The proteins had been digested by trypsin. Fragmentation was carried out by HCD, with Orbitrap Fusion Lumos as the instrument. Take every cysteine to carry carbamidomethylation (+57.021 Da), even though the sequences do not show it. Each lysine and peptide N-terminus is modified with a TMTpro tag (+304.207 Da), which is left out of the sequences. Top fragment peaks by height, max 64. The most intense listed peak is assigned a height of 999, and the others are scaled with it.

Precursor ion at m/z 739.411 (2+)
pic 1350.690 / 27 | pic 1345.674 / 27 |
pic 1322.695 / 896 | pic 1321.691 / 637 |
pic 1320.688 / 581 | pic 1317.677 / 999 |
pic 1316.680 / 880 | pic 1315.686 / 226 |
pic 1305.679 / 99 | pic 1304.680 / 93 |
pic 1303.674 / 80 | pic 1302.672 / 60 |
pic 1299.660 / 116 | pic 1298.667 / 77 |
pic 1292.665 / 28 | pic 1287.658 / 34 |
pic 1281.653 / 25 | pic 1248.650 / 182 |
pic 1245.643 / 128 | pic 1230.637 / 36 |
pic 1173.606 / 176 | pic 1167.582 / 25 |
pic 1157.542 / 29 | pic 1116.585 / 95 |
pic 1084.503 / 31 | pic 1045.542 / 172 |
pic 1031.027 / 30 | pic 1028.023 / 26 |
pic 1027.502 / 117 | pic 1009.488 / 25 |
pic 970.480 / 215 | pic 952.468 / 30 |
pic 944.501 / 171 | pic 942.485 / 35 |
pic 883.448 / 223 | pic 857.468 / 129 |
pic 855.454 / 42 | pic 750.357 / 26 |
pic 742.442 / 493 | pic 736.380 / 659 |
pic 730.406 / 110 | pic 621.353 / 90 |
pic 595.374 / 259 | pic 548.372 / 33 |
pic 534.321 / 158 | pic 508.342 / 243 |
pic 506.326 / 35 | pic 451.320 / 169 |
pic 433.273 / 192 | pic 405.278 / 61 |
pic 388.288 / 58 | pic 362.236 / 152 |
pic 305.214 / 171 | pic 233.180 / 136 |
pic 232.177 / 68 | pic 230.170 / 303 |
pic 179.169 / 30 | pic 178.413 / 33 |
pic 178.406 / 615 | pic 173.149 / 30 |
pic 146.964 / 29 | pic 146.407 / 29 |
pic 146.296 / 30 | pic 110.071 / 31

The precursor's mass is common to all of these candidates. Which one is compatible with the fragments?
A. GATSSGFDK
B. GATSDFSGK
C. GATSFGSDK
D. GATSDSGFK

The peptide is GATSDFSGK (B).

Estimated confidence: 0.99
Fragment ions: 451.320 is y1, 508.342 is y2, 595.374 is y3, 742.442 is y4, 857.468 is y5, 944.501 is y6, 1045.542 is y7, 1116.585 is y8, 362.236 is b1, 433.273 is b2, 534.321 is b3, 621.353 is b4, 736.380 is b5, 883.448 is b6, 970.480 is b7, 1027.502 is b8, 952.468 is b7-H2O, 1009.488 is b8-H2O, 405.278 is a2, 506.326 is a3, 855.454 is a6, 942.485 is a7, 730.406 is prec-H2O²⁺, 305.214 is intact tag